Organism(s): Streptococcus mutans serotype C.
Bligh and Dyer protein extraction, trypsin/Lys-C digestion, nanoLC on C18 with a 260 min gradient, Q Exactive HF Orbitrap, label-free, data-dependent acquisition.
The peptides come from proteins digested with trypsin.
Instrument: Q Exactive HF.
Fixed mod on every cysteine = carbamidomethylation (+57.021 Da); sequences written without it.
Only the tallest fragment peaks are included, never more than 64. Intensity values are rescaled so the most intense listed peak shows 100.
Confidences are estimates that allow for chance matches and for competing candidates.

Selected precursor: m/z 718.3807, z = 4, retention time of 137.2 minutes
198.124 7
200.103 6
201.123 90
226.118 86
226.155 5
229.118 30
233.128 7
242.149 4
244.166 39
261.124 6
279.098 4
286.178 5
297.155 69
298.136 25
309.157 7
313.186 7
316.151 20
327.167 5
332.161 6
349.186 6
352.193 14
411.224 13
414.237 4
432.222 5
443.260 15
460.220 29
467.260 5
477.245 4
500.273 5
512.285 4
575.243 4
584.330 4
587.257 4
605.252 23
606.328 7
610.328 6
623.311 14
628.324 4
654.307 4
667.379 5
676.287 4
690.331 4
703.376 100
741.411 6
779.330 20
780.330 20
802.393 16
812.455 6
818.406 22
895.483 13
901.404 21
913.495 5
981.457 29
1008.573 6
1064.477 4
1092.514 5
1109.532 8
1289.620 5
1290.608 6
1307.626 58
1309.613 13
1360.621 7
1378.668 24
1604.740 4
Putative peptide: DLSIAQLATLAGIPQAPTQYDPYAQPK (99%)
Mods: none
Error: +2.6 ppm
Share of listed intensity explained: 84%
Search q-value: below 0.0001
Protein: Penicillin-binding protein PBP1A (pbp1a, A0AAX1K0V0)
Organism: Streptococcus mutans
Measured neutral mass: 2869.494 Da
What each peak is:
703.38 → y6
201.12 → a2
226.12 → int PQ
297.16 → int PQA
1307.63 → y11
244.17 → y2
229.12 → b2
981.46 → y8
460.22 → int PYAQ
298.14 → b3-H2O
1378.67 → y12
818.41 → y7
316.15 → b3
802.39 → y14++
443.26 → y4
623.31 → int PQAPTQ
352.19 → y6++
411.22 → b4-H2O
895.48 → b9-H2O
1109.53 → y9
233.13 → int PY-CO
309.16 → int PTQ-H2O
313.19 → int IAQ
198.12 → int PQ-CO
606.33 → y5
200.10 → int AQ
741.41 → b7
610.33 → b6-H2O
1290.61 → y11-NH3
1008.57 → b10-H2O
332.16 → int PYA
261.12 → int PY
812.46 → b8
226.16 → y2-H2O
500.27 → b5
327.17 → int PTQ
1289.62 → y11-H2O
286.18 → int LAT
1092.51 → y9-NH3
913.50 → b9
279.10 → int YD
654.31 → y11++
628.32 → b6
414.24 → int QLAT
242.15 → int QL